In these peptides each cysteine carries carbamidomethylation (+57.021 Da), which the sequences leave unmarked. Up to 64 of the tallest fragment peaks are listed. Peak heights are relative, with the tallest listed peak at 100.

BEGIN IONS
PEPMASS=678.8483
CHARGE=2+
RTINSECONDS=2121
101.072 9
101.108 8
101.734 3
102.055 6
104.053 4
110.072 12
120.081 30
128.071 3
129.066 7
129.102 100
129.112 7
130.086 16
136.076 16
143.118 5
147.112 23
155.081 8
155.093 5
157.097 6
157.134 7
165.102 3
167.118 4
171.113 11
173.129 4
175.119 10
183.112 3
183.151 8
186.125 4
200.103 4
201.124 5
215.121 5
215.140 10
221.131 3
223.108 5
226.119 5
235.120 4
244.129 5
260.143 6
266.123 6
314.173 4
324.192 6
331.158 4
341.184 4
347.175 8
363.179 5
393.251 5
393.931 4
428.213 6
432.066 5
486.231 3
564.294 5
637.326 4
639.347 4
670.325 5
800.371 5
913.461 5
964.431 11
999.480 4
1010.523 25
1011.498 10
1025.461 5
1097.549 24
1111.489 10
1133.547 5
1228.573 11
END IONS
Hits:
1) KMSPLYEDFVK (almost certain, 99%)
Precursor mass error: +1.9 ppm
Explained intensity: 55%
Backbone bonds with an ion: 8 of 10
Organism: Anaerostipes caccae
Neutral mass: 1355.682 Da
Order not fixed by the main ion series: E7-D8, F9-V10
Marked peaks:
y1	147.112
y3	393.251
y5	637.326
y6	800.371
y7	913.461
y8	1010.523
y9	1097.549
y10	1228.573
b2	260.143
b3	347.175
b8	964.431
y1-H2O	129.102
y1-NH3	130.086
a1	101.108
parent-NH3++	670.325
imm(E)	102.055
imm(M)	104.053
imm(F)	120.081
imm(Y)	136.076

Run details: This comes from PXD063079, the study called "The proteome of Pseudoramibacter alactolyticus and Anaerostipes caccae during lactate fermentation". Organisms in this study: Anaerostipes caccae and Pseudoramibacter alactolyticus. Enzyme: trypsin. Spectra were recorded on Q Exactive using HCD fragmentation.